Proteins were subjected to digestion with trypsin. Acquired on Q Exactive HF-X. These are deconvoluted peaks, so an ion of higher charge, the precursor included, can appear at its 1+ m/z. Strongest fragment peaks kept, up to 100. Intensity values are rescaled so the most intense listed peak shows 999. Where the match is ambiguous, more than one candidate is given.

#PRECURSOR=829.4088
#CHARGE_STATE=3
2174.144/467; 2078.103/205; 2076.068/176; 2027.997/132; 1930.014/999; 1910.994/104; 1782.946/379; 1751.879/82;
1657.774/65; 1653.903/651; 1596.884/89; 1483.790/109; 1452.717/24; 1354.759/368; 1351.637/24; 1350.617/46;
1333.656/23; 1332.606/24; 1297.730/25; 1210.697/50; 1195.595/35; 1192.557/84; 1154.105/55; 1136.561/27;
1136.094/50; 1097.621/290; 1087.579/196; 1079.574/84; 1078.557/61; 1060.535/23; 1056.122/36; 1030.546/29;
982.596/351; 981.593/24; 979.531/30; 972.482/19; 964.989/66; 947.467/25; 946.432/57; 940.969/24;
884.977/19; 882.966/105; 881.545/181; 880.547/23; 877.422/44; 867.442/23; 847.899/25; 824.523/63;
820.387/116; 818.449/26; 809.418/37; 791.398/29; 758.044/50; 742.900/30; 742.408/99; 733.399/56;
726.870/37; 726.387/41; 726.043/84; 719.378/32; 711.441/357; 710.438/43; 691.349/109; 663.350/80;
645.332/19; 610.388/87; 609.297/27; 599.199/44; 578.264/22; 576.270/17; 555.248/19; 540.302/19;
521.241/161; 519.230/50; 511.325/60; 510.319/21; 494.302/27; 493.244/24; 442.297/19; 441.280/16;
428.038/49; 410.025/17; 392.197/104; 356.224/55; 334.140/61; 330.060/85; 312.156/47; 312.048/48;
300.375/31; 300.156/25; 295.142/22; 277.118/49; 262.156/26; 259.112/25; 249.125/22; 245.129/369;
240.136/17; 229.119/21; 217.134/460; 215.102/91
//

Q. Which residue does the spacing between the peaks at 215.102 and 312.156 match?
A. Peak-to-peak difference 97.054; matches proline (P), residue mass 97.053.

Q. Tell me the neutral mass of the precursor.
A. From (m/z − 1.00728) × 3 we get 2485.205 Da.

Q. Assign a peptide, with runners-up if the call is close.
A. DVPFFEGLEGSIDTGITVS[Phospho]R[Label:13C(6)]EK[Label:2H(4)]
Match confidence: 0.99
Could also be: none

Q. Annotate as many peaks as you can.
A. 215.102 [b2], 217.134 [int(PF-CO)], 229.119 [int(ID)], 245.129 [int(PF)], 249.125 [int(FE-CO)], 277.118 [int(FE)], 295.142 [int(FF)], 300.156 [int(EGL)], 312.156 [b3], 334.140 [int(FEG)], 356.224 [y6-H3PO4^2+], 392.197 [int(PFF)], 441.280 [y8-H3PO4^2+], 442.297 [y3], 511.325 [y4-H3PO4], 521.241 [int(PFFE)], 578.264 [int(PFFEG)], 609.297 [y4], 610.388 [y5-H3PO4], 691.349 [y5-NH3], 711.441 [y6-H3PO4], 726.870 [y13^2+], 742.408 [y14-H3PO4^2+], 758.044 [y20^3+], 791.398 [y14^2+], 809.418 [y6], 824.523 [y7-H3PO4], 867.442 [y16-H2O^2+], 881.545 [y8-H3PO4], 940.969 [y17^2+], 979.531 [y8], 982.596 [y9-H3PO4], 1087.579 [y20-H3PO4^2+], 1097.621 [y10-H3PO4], 1136.561 [y20^2+], 1195.595 [y10], 1210.697 [y11-H3PO4], 1297.730 [y12-H3PO4], 1354.759 [y13-H3PO4], 1452.717 [y13], 1483.790 [y14-H3PO4], 1596.884 [y15-H3PO4], 1653.903 [y16-H3PO4], 1751.879 [y16], 1782.946 [y17-H3PO4], 1930.014 [y18-H3PO4], 2027.997 [y18], 2174.144 [y20-H3PO4]